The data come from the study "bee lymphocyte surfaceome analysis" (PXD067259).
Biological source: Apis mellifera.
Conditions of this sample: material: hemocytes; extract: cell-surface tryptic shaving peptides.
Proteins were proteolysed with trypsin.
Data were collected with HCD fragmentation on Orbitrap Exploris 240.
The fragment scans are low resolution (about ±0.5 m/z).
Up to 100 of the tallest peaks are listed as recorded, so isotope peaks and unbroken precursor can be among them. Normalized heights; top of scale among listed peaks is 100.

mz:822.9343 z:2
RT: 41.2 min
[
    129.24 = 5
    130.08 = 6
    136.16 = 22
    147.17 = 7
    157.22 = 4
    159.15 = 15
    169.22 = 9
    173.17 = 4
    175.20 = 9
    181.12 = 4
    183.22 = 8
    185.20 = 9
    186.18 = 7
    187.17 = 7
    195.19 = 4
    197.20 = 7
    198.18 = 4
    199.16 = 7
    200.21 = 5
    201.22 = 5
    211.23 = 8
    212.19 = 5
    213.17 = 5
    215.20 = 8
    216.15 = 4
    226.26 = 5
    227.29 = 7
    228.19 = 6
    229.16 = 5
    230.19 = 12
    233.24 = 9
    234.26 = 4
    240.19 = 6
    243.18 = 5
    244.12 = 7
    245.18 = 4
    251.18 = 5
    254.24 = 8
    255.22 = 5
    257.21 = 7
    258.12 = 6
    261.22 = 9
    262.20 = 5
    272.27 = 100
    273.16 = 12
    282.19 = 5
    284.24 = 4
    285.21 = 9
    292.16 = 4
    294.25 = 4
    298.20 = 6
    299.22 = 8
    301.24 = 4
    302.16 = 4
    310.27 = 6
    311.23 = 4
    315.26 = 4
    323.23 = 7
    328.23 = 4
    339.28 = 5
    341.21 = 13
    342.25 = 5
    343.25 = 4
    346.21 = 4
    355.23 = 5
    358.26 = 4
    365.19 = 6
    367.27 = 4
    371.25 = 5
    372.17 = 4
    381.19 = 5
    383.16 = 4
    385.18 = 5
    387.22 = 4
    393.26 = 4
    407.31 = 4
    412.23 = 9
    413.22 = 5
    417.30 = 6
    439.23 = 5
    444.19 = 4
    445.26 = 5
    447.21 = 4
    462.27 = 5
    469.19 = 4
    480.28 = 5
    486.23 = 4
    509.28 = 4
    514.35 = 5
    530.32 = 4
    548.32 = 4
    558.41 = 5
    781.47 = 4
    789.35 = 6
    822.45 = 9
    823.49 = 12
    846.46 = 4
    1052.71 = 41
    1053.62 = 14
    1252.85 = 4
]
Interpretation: TGAYSIPVLEQVDPR
Match confidence: very strong, 99%
Chemical formula: C73H117N19O24; Calculated monoisotopic mass: 1643.8519 Da; Cleavages seen: 8 of 14; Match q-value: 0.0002; Protein match: RNA helicase (LOC552206, A0A7M7MW80); Protein's organism: Apis mellifera; Precursor neutral mass: 1643.854 Da
Matched peaks:
175.20,y1
272.27,y2
387.22,y3
1052.71,y9
1252.85,y11
159.15,b2
230.19,b3
393.26,b4
480.28,b5
157.22,y1-H2O
254.24,y2-H2O
462.27,b5-H2O
365.19,a4
136.16,Y immonium
1053.62,y9 M+1